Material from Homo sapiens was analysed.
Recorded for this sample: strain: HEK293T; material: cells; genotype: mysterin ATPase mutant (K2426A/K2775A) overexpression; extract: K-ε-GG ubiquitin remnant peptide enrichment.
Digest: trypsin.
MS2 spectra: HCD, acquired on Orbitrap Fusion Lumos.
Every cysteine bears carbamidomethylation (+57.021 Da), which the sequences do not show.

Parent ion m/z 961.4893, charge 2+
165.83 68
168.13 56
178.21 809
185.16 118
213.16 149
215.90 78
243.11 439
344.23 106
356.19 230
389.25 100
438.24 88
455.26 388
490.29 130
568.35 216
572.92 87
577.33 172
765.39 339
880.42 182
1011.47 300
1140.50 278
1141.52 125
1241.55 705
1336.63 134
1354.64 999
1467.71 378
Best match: VINQILTEMDGMSTK[GG]K 0.99
Chemical formula: C80H140N22O28S2
Calculated monoisotopic mass: 1920.9649 Da
Precursor error: -0.4 ppm
Explained intensity: 80%
Backbone bonds with an ion: 11 of 15
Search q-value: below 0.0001
Source protein: Transitional endoplasmic reticulum ATPase (VCP, P55072)
Organism: Homo sapiens
Order not shown by the fragments: V1-I2, N3-Q4, G11-M12, K15-K16
Peaks accounted for:
a2 185.16
b2 213.16
internal-NQ 243.11
internal-INQ 356.19
y2 389.25
b4-NH3 438.24
b4 455.26
y3 490.29
b5 568.35
y4 577.33
y6 765.39
y7 880.42
y8 1011.47
y9 1140.50
y10 1241.55
y11-H2O 1336.63
y11 1354.64
y12 1467.71